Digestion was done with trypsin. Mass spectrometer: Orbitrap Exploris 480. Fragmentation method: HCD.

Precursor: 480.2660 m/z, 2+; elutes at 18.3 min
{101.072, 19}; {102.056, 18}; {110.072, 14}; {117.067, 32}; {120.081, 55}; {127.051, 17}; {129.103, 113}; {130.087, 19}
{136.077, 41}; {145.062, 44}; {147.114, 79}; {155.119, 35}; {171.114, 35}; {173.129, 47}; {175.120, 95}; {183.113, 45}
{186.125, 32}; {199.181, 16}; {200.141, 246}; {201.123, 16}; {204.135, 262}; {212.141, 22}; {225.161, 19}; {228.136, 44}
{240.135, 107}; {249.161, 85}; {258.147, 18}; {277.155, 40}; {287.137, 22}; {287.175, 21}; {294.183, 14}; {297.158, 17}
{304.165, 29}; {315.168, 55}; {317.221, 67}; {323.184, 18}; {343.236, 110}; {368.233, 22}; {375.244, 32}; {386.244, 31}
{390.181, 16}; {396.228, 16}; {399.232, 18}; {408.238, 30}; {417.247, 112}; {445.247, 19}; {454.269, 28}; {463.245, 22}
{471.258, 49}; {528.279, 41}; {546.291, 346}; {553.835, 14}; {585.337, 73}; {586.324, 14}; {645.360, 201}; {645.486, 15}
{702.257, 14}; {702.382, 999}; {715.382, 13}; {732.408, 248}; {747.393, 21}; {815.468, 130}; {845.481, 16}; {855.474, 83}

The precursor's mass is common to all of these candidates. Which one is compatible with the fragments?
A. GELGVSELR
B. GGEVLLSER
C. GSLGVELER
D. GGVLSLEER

Chosen: C (GSLGVELER). Tally of matched b and y ions: 2 for A, 3 for B, 12 for C and 4 for D.

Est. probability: 99%
Annotated peaks:
y1+: 175.120
y2+: 304.165
y3+: 417.247
y4+: 546.291
y5+: 645.360
y5++: 323.184
y6+: 702.382
y7+: 815.468
y7++: 408.238
b2+: 145.062
b3+: 258.147
b4+: 315.168
y2-NH3+: 287.137
y4-H2O+: 528.279
b2-H2O+: 127.051
b3-H2O+: 240.135
b4-H2O+: 297.158
b5-H2O+: 396.228
a2+: 117.067
a4+: 287.175
p-H2O++: 471.258
int LG: 171.114
int SL-CO: 173.129
int SL-H2O: 183.113
int SL: 201.123
imm E: 102.056